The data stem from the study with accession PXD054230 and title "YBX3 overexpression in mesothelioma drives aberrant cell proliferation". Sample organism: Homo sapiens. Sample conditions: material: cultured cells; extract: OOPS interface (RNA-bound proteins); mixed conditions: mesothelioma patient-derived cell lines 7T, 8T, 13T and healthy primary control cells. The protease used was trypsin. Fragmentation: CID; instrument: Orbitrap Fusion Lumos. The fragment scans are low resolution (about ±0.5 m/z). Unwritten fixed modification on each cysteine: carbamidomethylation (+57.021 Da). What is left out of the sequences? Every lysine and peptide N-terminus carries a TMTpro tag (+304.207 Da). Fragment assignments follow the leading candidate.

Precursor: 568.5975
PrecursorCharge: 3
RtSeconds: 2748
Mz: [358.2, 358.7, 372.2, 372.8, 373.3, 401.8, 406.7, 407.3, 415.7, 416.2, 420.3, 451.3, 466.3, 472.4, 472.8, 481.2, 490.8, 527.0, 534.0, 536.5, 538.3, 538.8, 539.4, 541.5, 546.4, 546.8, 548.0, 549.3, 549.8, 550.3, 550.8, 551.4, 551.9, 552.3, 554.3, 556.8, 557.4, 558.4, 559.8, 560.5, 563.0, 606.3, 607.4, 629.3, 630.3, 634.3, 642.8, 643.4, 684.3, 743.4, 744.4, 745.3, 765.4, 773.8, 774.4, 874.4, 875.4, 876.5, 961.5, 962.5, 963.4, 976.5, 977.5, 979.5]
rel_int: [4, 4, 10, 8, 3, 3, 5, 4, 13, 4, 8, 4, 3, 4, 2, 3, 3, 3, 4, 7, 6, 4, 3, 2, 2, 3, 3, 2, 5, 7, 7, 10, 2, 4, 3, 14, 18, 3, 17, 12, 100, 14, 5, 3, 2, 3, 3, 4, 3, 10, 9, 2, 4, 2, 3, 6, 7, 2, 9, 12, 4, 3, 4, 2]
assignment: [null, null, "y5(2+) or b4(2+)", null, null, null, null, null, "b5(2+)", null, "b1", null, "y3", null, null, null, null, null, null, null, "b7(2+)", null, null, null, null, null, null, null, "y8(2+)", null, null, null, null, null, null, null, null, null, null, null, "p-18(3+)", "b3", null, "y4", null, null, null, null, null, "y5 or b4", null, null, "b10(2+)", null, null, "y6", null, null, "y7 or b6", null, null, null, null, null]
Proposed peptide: N[Deamidated]ADHSMNYQYR
Probability: 98%
Chemical formula: C66[13C]7H107N19[15N]2O24S
Monoisotopic mass: 1702.7694 Da
Explained intensity: 43%
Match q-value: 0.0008
Species: Homo sapiens
Residues the ladder does not order: A2-D3, H4-S5, M6-N7, Q9-Y10